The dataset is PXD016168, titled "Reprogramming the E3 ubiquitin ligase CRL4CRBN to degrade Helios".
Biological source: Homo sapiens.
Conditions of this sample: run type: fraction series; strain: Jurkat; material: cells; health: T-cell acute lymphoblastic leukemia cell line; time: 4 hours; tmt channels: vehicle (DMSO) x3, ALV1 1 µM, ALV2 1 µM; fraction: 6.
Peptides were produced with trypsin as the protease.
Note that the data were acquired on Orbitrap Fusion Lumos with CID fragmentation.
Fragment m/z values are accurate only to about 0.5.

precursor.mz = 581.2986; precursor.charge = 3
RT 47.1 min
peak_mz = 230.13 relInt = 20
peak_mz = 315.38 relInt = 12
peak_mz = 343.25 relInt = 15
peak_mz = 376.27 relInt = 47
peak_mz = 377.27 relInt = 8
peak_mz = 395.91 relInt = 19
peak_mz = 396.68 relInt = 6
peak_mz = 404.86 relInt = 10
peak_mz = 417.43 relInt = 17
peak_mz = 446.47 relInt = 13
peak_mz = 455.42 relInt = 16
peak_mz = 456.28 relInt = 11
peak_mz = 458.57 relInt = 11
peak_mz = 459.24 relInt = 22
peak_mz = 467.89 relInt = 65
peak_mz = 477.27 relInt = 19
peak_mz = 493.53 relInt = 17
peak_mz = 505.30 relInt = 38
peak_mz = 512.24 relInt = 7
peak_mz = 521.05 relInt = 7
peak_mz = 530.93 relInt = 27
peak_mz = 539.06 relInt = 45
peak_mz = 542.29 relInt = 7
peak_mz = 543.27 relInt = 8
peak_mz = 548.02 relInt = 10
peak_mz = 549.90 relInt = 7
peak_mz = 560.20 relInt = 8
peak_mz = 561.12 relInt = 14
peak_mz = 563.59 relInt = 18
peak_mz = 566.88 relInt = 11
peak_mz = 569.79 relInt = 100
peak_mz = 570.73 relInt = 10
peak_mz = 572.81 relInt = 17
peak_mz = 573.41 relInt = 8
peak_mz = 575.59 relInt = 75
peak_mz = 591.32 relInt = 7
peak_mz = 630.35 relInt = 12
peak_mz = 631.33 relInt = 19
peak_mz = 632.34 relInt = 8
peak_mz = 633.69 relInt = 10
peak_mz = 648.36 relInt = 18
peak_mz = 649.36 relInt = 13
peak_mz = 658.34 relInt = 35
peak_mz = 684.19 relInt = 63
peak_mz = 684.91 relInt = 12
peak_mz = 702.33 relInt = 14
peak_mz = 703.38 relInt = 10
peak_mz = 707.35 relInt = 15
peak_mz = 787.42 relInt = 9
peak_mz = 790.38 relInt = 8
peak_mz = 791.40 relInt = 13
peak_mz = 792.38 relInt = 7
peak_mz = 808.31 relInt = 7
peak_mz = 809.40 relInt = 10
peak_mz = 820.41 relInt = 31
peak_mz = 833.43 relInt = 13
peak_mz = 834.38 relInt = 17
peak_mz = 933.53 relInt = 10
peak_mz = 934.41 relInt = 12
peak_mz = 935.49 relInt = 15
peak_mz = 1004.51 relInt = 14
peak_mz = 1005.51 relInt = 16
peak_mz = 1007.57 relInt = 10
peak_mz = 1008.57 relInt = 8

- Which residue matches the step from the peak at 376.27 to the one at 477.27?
  gap=101.00; residue=threonine (T); residue mass=101.05

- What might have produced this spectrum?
  - (+229.16)-GIAAC(+57.02)MTC(+57.02)GNTK(+229.16): almost certain

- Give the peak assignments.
    376.27 y1
  477.27 y2
  591.32 y3
  648.36 y4
  808.31 y5
  404.86 y5++
  455.42 y6++
  521.05 y7++
  542.29 b4
  702.33 b5
  833.43 b6
  417.43 b6++
  934.41 b7
  467.89 b7++
  548.02 b8++
  684.19 b11++
  573.41 y3-H2O
  630.35 y4-H2O
  631.33 y4-NH3
  790.38 y5-H2O
  791.40 y5-NH3
  539.06 b8-H2O++
  575.59 parent-H2O+++
  377.27 y1 M+1
  632.34 y4-NH3 M+1
  792.38 y5-NH3 M+1

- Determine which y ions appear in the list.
  y1, y2, y3, y4, y5, y6 and y7.

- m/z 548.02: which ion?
  Identity of m/z 548.02: b8++ - the first 8 residues (GIAACMTC), charge 2+.

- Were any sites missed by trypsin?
  No missed sites.